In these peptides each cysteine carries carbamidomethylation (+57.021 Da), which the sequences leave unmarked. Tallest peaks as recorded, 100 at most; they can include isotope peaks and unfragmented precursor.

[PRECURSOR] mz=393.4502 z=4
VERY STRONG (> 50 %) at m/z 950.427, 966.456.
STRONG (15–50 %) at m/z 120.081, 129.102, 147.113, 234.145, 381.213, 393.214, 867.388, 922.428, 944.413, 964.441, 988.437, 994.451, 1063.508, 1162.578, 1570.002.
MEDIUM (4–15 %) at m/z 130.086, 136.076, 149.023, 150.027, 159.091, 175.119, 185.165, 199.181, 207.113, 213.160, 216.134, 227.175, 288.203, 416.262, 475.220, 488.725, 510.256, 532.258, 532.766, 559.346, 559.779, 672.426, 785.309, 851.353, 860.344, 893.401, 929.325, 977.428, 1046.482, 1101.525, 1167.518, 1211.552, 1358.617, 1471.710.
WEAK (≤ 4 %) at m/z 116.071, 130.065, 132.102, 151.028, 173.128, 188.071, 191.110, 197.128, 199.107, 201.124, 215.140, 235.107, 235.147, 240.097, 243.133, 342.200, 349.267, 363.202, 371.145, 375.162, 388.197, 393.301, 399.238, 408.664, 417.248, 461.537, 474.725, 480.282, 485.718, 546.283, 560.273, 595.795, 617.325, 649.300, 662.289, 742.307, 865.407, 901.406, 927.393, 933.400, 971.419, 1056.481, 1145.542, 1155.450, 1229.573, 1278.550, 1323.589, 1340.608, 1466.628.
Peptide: unknown

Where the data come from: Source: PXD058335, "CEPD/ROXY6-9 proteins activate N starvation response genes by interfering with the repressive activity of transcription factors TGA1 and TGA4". Source species: Arabidopsis thaliana. Recorded for this sample: strain: Col-0; material: root; treatment: biotin 150 µM, 1 h; extract: streptavidin pull-down of biotinylated proteins. Peptides were generated by digestion with trypsin. Recorded on Q Exactive HF. Where isotope peaks gave a fragment's charge, it was converted to its singly charged m/z.